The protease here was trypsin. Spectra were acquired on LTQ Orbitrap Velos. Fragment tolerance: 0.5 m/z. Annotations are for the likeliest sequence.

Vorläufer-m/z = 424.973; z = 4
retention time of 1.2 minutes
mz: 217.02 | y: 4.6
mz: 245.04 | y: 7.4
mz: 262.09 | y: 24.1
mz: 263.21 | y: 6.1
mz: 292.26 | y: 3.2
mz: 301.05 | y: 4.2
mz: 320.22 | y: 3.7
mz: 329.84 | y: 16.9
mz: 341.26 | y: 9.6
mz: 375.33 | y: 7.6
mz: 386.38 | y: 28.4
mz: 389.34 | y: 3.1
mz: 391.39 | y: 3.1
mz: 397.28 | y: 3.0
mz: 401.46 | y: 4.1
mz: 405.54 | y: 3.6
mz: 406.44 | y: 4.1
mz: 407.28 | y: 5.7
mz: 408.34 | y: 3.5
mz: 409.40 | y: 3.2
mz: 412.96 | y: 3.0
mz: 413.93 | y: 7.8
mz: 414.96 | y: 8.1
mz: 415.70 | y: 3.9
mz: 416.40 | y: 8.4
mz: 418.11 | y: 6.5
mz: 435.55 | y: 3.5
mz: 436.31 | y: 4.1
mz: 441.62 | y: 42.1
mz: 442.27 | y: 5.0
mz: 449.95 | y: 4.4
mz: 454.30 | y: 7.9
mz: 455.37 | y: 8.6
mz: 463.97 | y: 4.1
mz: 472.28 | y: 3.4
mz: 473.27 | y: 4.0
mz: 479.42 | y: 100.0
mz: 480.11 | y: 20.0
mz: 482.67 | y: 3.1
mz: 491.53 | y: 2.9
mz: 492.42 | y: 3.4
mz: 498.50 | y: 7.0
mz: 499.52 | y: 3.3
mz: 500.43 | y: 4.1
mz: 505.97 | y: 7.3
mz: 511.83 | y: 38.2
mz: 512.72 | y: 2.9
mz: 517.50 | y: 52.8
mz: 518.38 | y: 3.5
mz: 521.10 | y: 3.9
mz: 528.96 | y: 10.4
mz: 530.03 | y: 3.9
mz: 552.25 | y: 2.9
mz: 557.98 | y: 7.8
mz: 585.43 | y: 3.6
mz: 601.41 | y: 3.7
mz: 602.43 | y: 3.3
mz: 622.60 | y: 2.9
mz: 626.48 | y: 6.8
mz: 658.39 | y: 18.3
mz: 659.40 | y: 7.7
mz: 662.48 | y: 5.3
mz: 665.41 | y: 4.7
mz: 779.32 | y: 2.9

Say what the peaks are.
[(341.26, "y3"), (454.30, "y4"), (601.41, "y5"), (658.39, "y6"), (329.84, "y6++"), (386.38, "y7++"), (441.62, "y12+++"), (479.42, "y13+++"), (517.50, "y14+++"), (262.09, "b2"), (659.40, "y6 M+1")]

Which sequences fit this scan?
FNLAHDEVLGFIHGK
Conf.: high

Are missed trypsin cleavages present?
No site was missed.